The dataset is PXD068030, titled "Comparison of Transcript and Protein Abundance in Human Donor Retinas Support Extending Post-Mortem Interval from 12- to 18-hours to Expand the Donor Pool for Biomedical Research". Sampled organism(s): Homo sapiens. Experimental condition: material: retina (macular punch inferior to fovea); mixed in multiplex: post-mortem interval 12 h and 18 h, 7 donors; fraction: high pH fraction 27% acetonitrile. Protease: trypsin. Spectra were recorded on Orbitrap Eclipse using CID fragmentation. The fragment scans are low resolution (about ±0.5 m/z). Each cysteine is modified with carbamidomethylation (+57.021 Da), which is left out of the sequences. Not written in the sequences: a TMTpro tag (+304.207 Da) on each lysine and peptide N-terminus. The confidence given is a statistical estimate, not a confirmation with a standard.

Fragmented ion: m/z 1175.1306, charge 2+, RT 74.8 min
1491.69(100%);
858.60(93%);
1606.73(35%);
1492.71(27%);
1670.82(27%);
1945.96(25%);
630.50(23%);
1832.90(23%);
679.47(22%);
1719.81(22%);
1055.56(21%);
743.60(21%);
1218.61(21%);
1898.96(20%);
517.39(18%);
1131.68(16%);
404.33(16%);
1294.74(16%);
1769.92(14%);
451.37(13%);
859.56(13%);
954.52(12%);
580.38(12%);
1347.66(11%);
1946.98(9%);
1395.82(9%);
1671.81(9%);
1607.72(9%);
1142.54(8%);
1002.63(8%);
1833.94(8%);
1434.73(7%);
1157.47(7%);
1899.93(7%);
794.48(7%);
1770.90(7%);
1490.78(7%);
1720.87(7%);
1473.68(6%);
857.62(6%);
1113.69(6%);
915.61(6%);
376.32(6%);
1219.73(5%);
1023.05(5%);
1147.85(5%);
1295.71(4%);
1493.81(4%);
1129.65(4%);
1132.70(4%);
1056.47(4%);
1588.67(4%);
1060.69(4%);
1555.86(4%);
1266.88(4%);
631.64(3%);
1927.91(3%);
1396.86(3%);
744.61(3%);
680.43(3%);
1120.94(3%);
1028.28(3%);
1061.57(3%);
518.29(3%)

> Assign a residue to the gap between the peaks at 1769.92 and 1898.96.
Delta = 129.04; match: glutamate (E) (residue mass 129.04).

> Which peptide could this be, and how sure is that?
VILLDGSEYTCDVEK
ID confidence: 0.99

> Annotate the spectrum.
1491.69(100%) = y(10);
858.60(93%) = b(5);
1606.73(35%) = y(11);
1492.71(27%) = y(10) 13C;
1670.82(27%) = b(12);
1945.96(25%) = y(14);
630.50(23%) = b(3);
1832.90(23%) = y(13);
679.47(22%) = y(3);
1719.81(22%) = y(12);
1055.56(21%) = y(6);
743.60(21%) = b(4);
1218.61(21%) = y(7);
1898.96(20%) = b(14);
517.39(18%) = b(2);
1131.68(16%) = b(8);
404.33(16%) = b(1);
1294.74(16%) = b(9);
1769.92(14%) = b(13);
451.37(13%) = y(1);
859.56(13%) = b(5) 13C;
954.52(12%) = y(5);
580.38(12%) = y(2);
1347.66(11%) = y(8);
1946.98(9%) = y(14) 13C;
1395.82(9%) = b(10);
1671.81(9%) = b(12) 13C;
1607.72(9%) = y(11) 13C;
1142.54(8%) = n/a;
1002.63(8%) = b(7);
1833.94(8%) = y(13) 13C;
1434.73(7%) = y(9);
1157.47(7%) = n/a;
1899.93(7%) = b(14) 13C;
794.48(7%) = y(4);
1770.90(7%) = b(13) 13C;
1490.78(7%) = n/a;
1720.87(7%) = y(12) 13C;
1473.68(6%) = y(10)-H2O;
857.62(6%) = n/a;
1113.69(6%) = b(8)-H2O;
915.61(6%) = b(6);
376.32(6%) = a(1);
1219.73(5%) = y(7) 13C;
1023.05(5%) = n/a;
1147.85(5%) = n/a;
1295.71(4%) = b(9) 13C;
1493.81(4%) = n/a;
1129.65(4%) = n/a;
1132.70(4%) = b(8) 13C;
1056.47(4%) = y(6) 13C;
1588.67(4%) = y(11)-H2O;
1060.69(4%) = n/a;
1555.86(4%) = b(11);
1266.88(4%) = n/a;
631.64(3%) = b(3) 13C;
1927.91(3%) = y(14)-H2O;
1396.86(3%) = b(10) 13C;
744.61(3%) = b(4) 13C;
680.43(3%) = y(3) 13C;
1120.94(3%) = n/a;
1028.28(3%) = n/a;
1061.57(3%) = n/a;
518.29(3%) = b(2) 13C

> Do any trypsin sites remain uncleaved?
Zero.

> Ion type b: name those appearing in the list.
b1, b2, b3, b4, b5, b6, b7, b8, b9, b10, b11, b12, b13 and b14.